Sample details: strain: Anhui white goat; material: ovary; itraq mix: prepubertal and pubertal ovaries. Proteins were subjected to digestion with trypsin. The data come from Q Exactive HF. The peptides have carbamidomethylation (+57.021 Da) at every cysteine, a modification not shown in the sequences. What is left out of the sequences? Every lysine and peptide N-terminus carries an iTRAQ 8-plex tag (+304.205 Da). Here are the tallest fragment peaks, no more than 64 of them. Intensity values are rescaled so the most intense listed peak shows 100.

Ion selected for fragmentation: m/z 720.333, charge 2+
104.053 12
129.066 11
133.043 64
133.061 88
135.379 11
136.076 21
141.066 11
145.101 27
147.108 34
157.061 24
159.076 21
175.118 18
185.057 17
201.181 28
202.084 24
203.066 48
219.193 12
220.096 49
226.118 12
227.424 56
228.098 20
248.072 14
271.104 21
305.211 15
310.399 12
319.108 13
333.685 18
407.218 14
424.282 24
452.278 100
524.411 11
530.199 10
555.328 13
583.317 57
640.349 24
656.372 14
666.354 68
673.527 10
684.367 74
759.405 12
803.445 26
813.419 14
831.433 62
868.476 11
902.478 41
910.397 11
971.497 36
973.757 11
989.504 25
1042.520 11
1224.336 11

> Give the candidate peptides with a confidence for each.
FMTFASACSN, probability 0.99

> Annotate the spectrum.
{"y(1)+ +N": 133.061, "y(2)+ +S": 220.096, "b(1)+ +F": 452.278, "b(2)+ +M": 583.317, "b(3)+ +T": 684.367, "b(4)+ +F": 831.433, "b(5)+ +A": 902.478, "b(6)+ +S": 989.504, "y(2)-H2O+": 202.084, "y(2)-NH3+": 203.066, "b(3)-H2O+": 666.354, "b(4)-H2O+": 813.419, "b(6)-H2O+": 971.497, "b(7)-H2O+": 1042.520, "a(1)+": 424.282, "a(2)+": 555.328, "a(3)+": 656.372, "a(4)+": 803.445, "int AS-H2O": 141.066, "int AS": 159.076, "int CS": 248.072, "int SAC": 319.108, "imm M": 104.053, "imm C(cam)": 133.043, "whole tag": 305.211}